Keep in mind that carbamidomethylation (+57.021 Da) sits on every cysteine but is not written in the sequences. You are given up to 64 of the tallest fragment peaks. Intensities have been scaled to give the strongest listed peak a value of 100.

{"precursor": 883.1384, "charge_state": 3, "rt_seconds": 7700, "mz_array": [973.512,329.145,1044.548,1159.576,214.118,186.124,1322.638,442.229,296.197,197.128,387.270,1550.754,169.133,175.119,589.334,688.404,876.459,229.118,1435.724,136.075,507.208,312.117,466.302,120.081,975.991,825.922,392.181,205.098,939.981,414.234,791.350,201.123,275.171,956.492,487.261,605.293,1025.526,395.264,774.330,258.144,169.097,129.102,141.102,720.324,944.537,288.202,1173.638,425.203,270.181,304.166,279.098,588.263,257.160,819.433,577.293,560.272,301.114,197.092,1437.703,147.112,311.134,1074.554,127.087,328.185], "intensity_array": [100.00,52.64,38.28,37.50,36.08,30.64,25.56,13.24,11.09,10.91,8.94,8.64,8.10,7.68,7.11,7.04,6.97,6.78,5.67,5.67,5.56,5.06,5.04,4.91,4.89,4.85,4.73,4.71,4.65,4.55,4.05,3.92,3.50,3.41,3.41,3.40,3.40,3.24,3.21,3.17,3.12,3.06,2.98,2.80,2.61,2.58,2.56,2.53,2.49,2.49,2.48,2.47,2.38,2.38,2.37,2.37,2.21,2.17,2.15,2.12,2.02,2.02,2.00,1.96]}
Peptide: FGVPVVVAIN[+0.9840]GFASDTQAEKELVQK
Chance of being right: 85%
Mods: deamidation on N10
Chemical formula: C120H191N29O38
Share of listed intensity explained: 8%
Backbone bonds with an ion: 9 of 24
Observed mass: 2646.393 Da
Stretches of unproven order: F1-G2, P4-V5, V6-A8, I9-N10, G11-D15, T16-Q17, A18-V23
Fragment ions:
| m/z | ion |
|---|---|
| 120.081 | immonium F |
| 129.102 | y1-H2O |
| 147.112 | y1 |
| 205.098 | b2 |
| 257.160 | y2-H2O |
| 258.144 | y2-NH3 |
| 275.171 | y2 |
| 304.166 | b3 |
| 825.922 | y15^2 |
| 939.981 | y17^2 |
| 944.537 | y8 |
| 1074.554 | y20^2 |
| 1173.638 | y10 |

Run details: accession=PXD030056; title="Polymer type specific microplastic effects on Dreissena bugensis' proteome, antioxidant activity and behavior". Taxonomy: Dreissena rostriformis bugensis. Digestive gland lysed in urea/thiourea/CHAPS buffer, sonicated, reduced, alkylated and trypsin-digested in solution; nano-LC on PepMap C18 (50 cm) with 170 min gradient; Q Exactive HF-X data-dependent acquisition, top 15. The sample was digested using trypsin. Mass spectrometer used: Q Exactive HF-X.